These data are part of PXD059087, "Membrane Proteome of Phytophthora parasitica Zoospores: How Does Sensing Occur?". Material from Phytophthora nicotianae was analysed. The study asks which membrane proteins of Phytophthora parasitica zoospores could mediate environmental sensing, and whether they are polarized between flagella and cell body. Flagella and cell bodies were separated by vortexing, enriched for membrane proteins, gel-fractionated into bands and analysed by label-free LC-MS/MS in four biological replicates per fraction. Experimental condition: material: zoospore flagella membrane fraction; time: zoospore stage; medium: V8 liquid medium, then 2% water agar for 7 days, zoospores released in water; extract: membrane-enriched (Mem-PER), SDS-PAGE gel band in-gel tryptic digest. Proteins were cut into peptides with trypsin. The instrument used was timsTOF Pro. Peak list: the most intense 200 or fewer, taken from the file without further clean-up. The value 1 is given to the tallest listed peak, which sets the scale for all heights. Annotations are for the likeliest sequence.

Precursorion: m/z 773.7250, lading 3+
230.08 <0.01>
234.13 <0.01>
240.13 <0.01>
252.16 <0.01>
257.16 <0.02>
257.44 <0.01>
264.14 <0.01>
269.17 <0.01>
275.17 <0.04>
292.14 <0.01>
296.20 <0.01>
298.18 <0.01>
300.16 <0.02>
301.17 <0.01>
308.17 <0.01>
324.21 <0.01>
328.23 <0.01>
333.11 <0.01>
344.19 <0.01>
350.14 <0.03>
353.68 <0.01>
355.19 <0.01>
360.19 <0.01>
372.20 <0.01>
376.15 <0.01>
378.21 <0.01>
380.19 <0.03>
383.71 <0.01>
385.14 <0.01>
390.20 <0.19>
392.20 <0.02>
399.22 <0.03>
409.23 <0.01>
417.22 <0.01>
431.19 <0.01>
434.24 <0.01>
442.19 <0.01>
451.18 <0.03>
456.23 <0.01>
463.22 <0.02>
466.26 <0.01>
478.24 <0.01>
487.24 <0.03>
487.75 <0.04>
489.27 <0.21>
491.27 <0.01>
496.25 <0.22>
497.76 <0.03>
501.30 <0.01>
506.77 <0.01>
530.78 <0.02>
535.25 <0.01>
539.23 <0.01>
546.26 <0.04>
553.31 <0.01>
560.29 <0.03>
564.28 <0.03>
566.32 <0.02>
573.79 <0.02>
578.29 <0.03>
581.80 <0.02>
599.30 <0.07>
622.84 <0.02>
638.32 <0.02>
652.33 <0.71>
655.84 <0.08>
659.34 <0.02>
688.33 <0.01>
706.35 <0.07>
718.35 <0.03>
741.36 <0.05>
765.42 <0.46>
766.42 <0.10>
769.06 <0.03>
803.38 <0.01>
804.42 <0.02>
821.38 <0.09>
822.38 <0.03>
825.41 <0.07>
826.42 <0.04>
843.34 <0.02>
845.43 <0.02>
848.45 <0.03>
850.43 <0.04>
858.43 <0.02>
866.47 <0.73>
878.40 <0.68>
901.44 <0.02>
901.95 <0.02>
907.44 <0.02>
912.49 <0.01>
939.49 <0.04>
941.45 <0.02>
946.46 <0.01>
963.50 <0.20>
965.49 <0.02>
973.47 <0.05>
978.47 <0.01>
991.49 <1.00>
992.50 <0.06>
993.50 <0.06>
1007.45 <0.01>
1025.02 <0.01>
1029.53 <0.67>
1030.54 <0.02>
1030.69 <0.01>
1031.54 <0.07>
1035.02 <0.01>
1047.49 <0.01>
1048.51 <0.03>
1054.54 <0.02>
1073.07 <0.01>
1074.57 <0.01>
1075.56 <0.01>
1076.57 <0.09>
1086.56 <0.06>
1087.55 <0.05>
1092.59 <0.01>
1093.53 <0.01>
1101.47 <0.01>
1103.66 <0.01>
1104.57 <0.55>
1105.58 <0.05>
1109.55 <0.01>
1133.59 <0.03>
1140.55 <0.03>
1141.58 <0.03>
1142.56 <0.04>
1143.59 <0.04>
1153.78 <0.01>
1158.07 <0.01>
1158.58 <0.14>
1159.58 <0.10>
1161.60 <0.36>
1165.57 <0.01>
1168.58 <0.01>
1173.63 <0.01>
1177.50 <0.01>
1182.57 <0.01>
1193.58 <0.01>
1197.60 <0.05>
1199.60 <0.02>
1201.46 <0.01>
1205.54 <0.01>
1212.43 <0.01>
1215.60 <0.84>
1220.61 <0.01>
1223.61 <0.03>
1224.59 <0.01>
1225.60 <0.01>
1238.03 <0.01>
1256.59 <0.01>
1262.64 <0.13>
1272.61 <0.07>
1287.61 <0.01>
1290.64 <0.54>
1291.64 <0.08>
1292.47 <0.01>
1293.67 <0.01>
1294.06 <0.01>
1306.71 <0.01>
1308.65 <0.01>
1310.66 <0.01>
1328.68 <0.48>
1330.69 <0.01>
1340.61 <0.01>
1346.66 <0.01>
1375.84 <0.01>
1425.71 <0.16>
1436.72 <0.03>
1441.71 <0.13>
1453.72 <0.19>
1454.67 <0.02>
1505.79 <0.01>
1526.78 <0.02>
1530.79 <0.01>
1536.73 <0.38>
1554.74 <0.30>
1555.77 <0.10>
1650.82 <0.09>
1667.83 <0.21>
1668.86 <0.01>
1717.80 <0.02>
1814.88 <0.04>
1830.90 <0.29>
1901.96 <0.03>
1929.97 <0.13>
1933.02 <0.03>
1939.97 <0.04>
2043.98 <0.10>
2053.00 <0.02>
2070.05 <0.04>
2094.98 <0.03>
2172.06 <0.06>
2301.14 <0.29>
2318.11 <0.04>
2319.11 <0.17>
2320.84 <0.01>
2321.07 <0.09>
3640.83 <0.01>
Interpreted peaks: {"257.16": "y2-18", "275.17": "y2", "300.16": "int. LGE", "350.14": "int. GEY", "353.68": "b6^2", "378.21": "int. YTL", "380.19": "b3", "390.20": "y3", "431.19": "b8-17^2", "451.18": "int. GEYT", "463.22": "int. LGEY", "487.24": "b9-18^2", "489.27": "y4", "496.25": "b9^2", "560.29": "b5-18", "578.29": "b5", "599.30": "y10-18^2", "652.33": "y5", "655.84": "y11-18^2", "706.35": "b6", "718.35": "b13-18^2", "765.42": "y6", "766.42": "y6 isotope", "803.38": "b7-18", "821.38": "b7", "822.38": "b7 isotope", "825.41": "b15-18^2", "848.45": "y7-18", "866.47": "y7", "878.40": "b8", "907.44": "b16-17^2", "963.50": "a9", "965.49": "b17^2", "973.47": "b9-18", "991.49": "b9", "992.50": "b9 isotope", "993.50": "b9 2nd isotope", "1029.53": "y8", "1030.54": "y8 isotope", "1035.02": "y18^2", "1086.56": "b10-18", "1104.57": "b10", "1105.58": "b10 isotope", "1140.55": "y9-18", "1143.59": "b11-18", "1158.58": "y9", "1159.58": "y9 isotope", "1161.60": "b11", "1197.60": "y10-18", "1215.60": "y10", "1262.64": "a12", "1272.61": "b12-18", "1290.64": "b12", "1291.64": "b12 isotope", "1310.66": "y11-18", "1328.68": "y11", "1536.73": "b14-18", "1554.74": "b14", "1650.82": "b15-17", "1667.83": "b15", "1830.90": "b16", "1901.96": "a17", "1929.97": "b17", "1939.97": "y17"}
First choice: LHEPTQDGLLGEYTLYVDQK
Certainty: secure
Calculated mass: 2318.1430 Da
Precursor mass error: +4.4 ppm
Backbone bonds with an ion: 16 of 19
Precursor neutral mass: 2318.153 Da